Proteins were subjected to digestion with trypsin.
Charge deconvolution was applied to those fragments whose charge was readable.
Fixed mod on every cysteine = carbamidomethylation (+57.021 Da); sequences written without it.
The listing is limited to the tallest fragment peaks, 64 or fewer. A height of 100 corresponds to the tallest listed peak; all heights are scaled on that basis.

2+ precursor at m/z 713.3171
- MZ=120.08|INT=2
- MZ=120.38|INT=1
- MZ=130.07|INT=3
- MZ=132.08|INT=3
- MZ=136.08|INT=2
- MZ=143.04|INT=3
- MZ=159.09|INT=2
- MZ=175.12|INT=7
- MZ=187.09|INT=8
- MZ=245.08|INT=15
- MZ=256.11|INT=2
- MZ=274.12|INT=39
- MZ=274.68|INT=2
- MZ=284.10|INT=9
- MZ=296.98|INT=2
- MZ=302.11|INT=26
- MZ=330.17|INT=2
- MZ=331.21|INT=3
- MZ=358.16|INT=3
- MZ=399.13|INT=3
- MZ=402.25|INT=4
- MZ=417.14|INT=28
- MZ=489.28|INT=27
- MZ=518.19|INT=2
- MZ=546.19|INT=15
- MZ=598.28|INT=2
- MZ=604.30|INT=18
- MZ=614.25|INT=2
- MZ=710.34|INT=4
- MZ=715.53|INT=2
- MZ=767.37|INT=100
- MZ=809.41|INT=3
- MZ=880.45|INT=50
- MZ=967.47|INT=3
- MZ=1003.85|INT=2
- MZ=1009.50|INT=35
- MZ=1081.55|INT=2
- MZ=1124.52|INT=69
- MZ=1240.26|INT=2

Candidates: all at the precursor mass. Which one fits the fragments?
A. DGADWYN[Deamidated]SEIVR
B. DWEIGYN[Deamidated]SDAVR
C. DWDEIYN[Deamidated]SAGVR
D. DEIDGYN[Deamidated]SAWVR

Answer C: DWDEIYN[Deamidated]SAGVR. Number of matched b and y ions: 1 for A, 3 for B, 12 for C and 3 for D.

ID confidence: almost certain, 99%
Ion assignments:
imm. Y: 136.08
imm. W: 159.09
y1: 175.12
internal DE: 245.08
a2: 274.12
b2-H2O: 284.10
b2: 302.11
y3: 331.21
internal DEI: 358.16
b3-H2O: 399.13
y4: 402.25
b3: 417.14
y5: 489.28
a4: 518.19
b4: 546.19
y6: 604.30
y7: 767.37
y8: 880.45
y9: 1009.50
y10: 1124.52